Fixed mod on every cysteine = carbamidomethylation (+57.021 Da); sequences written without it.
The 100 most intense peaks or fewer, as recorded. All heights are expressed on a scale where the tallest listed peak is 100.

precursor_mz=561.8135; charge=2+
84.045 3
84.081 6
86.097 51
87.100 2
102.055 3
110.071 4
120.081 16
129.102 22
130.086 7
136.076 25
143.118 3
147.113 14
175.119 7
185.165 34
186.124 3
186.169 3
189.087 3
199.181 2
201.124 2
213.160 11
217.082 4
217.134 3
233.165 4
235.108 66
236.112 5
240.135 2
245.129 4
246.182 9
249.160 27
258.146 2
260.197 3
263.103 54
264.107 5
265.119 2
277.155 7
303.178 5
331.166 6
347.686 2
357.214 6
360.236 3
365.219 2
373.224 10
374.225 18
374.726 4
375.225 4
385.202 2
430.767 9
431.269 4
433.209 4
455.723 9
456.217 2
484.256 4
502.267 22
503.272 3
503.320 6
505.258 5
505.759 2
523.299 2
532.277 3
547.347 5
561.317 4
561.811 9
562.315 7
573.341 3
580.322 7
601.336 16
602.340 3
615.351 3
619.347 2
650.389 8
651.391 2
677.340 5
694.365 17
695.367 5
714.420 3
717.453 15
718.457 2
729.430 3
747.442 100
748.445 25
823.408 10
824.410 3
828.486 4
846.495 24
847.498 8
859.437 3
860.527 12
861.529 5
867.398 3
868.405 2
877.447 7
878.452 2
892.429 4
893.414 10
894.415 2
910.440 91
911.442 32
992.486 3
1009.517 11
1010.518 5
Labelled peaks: 147.113 is y1 | 246.182 is y2 | 503.320 is y4 | 650.389 is y5 | 747.442 is y6 | 374.225 is y6 2+ | 860.527 is y7 | 430.767 is y7 2+ | 263.103 is b2 | 877.447 is b7 | 129.102 is y1-H2O | 130.086 is y1-NH3 | 357.214 is y3-H2O | 729.430 is y6-H2O | 365.219 is y6-H2O 2+ | 456.217 is b4-NH3 | 859.437 is b7-H2O | 235.108 is a2 | 561.811 is p 2+ | 217.134 is internal PF-CO | 240.135 is internal KE-H2O | 245.129 is internal PF | 258.146 is internal KE | 373.224 is internal PFK | 502.267 is internal PFKE | 601.336 is internal PFKEV | 84.045 is imm(E-H2O) | 84.081 is imm(K-NH3) | 86.097 is imm(L/I) | 102.055 is imm(E) | 120.081 is imm(F) | 87.100 is imm(L/I) isotope | 236.112 is a2 isotope | 264.107 is b2 isotope | 374.726 is y6 2+ isotope | 375.225 is y6 2+ 2nd isotope | 431.269 is y7 2+ isotope | 503.272 is internal PFKE isotope | 562.315 is p 2+ isotope | 602.340 is internal PFKEV isotope | 651.391 is y5 isotope | 748.445 is y6 isotope | 861.529 is y7 isotope | 878.452 is b7 isotope
Proposed sequence: N[+0.9840]FLPFKEVK
How sure: high
Other contenders: none
Calculated monoisotopic mass: 1121.6121 Da | Mass error: +0.3 ppm | Cleavages seen: 6 of 8 | Precursor neutral mass: 1121.612 Da

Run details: Sample from Borreliella burgdorferi. Experimental condition: run type: fraction series; strain: B31-5A4; extract: total proteome, high pH reversed-phase fractionation; fraction: fraction 8.